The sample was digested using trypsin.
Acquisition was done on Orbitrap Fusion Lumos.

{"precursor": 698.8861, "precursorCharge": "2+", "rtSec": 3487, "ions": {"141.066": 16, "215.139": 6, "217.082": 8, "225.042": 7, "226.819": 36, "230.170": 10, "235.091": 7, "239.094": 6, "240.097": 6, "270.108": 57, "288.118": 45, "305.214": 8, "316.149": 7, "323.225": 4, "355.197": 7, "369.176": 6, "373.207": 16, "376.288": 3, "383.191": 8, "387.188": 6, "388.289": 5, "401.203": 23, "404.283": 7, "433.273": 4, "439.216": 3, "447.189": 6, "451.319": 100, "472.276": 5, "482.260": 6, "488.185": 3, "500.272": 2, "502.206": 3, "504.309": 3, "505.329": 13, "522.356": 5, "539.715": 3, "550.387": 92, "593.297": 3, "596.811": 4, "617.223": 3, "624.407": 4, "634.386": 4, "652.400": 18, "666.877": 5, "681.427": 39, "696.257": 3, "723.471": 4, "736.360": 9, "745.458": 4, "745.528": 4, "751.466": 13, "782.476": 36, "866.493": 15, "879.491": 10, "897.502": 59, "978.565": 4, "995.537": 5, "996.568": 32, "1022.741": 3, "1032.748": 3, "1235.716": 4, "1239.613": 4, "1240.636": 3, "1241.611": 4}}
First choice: GTEIVDTMVK(+304.21), confident, 99%
PTMs: a TMTpro tag on K10
Error: -2.0 ppm
Matched intensity: 68%
Taxon: Bdellovibrio bacteriovorus
Order not fixed by the main ion series: G1-E3
Fragment ions:
141.07 → b2-H2O
217.08 → int(DT)
270.11 → b3-H2O
288.12 → b3
305.21 → intact tag
316.15 → int(VDT)
373.21 → a4
383.19 → b4-H2O
401.20 → b4
447.19 → int(VDTM)
451.32 → y1
472.28 → a5
482.26 → b5-H2O
500.27 → b5
550.39 → y2
681.43 → y3
782.48 → y4
879.49 → y5-H2O
897.50 → y5
978.57 → y6-H2O
996.57 → y6